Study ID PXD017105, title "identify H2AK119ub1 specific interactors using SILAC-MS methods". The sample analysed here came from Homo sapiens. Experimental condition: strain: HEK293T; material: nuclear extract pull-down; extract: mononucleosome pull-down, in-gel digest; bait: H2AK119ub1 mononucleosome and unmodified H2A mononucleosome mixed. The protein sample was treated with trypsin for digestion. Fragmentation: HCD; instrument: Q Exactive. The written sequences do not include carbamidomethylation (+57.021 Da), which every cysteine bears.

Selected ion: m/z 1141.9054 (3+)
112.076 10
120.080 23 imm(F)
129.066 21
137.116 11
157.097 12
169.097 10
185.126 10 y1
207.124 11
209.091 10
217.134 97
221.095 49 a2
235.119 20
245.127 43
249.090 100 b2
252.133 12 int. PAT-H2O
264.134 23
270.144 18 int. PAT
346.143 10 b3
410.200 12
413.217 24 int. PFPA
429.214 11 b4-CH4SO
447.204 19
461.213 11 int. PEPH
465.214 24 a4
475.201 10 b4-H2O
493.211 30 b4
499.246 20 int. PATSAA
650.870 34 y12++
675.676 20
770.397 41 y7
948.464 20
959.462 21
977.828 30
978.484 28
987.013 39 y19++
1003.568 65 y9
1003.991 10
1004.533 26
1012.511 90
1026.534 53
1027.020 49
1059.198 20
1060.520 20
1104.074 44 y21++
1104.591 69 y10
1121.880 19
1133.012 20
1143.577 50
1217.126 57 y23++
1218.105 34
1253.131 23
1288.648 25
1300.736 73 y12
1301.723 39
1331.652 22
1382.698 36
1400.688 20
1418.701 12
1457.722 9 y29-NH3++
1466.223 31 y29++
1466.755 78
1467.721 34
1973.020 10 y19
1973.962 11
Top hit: M[Oxidation]TPFPATSAAPEPHPSTSTAQPVTPK[Label:13C(6)15N(2)]PTSQATR[Label:13C(6)15N(4)]
Probability: 0.90
Formula: C135[13C]12H233N35[15N]6O50S | Error: +1.4 ppm | Intensity explained: 43% | Bonds covered: 11 of 32 | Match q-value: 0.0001 | Protein: Mediator of DNA damage checkpoint protein 1 (MDC1, Q14676) | Location: 1115-1147 | Organism: Homo sapiens | Observed mass: 3422.694 Da